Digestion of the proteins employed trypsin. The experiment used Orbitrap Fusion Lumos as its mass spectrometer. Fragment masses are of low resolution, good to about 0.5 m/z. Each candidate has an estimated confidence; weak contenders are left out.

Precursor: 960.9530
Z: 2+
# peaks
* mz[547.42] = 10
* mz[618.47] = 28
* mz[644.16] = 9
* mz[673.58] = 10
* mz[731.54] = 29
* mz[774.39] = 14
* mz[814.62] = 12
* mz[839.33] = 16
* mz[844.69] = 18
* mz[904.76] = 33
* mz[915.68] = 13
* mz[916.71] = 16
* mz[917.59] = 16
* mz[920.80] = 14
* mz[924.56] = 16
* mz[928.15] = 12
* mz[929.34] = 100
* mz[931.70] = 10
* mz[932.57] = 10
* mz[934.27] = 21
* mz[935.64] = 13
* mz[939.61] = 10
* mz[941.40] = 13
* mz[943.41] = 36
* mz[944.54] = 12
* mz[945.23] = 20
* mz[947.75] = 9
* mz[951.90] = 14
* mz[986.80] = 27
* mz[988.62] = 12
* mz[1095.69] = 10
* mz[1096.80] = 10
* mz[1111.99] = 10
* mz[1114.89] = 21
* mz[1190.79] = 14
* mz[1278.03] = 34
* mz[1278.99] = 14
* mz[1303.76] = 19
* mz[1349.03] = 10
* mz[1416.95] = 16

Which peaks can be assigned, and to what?
547.42: y4, 618.47: y5, 731.54: y6, 844.69: y7, 915.68: y8, 986.80: y9, 1114.89: y10, 1278.03: y11, 1349.03: y12, 935.64: b8, 1190.79: b11, 1303.76: b12, 988.62: b9-H2O, 1278.99: y11 13C

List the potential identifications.
EEQDAAYQAALLADQER - 99%

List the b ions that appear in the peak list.
b8, b11 and b12.

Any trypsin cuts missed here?
No.

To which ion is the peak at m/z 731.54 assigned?
The ion at m/z 731.54 is y6, corresponding to the last 6 residues (LADQER), charge 1+.